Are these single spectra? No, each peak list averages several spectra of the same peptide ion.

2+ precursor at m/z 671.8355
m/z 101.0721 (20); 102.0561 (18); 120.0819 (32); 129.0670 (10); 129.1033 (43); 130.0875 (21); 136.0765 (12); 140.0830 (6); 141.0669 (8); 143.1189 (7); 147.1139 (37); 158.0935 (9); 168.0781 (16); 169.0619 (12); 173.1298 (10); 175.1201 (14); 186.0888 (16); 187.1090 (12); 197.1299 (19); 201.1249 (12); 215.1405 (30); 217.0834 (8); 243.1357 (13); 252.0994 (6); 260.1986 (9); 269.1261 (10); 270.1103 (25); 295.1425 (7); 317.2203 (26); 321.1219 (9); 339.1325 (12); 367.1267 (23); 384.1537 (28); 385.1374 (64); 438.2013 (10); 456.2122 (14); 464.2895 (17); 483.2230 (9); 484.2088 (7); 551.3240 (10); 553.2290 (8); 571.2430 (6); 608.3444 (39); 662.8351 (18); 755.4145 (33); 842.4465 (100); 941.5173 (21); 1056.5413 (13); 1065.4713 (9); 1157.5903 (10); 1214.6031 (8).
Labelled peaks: y1 (147.1139); y2 (260.1986); y3 (317.2203); y4 (464.2895); y5 (551.3240); y6 (608.3444); y7 (755.4145); y8 (842.4465); y9 (941.5173); y10 (1056.5413); y11 (1157.5903); y12 (1214.6031); b2 (186.0888); y1-18 (129.1033); y1-17 (130.0875); b2-18 (168.0781); b2-17 (169.0619); b3-18 (269.1261); b3-17 (270.1103); b4-18 (384.1537); b4-17 (385.1374); b5-18 (483.2230); b5-17 (484.2088); b6-17 (571.2430); b11-18 (1065.4713); a1 (101.0721); a2 (158.0935); p-18^2+ (662.8351); int VS (187.1090); int TD (217.0834); immonium F (120.0819)
Sequence: QGTDVSFGSFGLK
ID confidence: almost certain, 99%
Formula: C60H91N15O20; Theoretical neutral mass: 1341.6565 Da; Intensity explained: 74%; Bonds covered: 12 of 12; Protein: Large ribosomal subunit protein uL16 (rplP, P0ADY7); Protein positions: 22-34

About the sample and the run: Species: Escherichia coli. Fragmentation used: HCD.